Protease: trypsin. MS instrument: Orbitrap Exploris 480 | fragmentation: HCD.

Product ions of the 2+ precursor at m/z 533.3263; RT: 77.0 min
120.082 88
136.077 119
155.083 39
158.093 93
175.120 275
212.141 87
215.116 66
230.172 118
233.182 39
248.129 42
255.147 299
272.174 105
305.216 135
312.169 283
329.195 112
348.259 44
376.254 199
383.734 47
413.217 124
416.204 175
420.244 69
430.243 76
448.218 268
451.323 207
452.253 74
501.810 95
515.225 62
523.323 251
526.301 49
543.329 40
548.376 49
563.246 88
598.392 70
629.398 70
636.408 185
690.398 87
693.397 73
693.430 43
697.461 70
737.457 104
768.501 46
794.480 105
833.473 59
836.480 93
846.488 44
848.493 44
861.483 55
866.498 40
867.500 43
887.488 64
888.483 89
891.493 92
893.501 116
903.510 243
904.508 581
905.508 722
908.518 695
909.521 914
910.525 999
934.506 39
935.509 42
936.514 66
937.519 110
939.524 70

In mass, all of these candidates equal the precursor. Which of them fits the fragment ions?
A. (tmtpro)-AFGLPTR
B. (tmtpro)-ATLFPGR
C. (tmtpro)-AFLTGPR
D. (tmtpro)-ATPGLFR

C, namely (tmtpro)-AFLTGPR. Series b and y, matched ions: 6 for A, 5 for B, 11 for C and 3 for D.

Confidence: 99%
Ion assignments:
- 255.147: y2-NH3
- 312.169: y3-NH3
- 175.120: y1
- 523.323: b2
- 376.254: b1
- 636.408: b3
- 305.216: whole tag
- 413.217: y4-NH3
- 329.195: y3
- 794.480: b5
- 272.174: y2
- 737.457: b4
- 158.093: y1-NH3
- 120.082: Imm-F
- 690.398: y6
- 430.243: y4
- 526.301: y5-NH3
- 348.259: a1
- 543.329: y5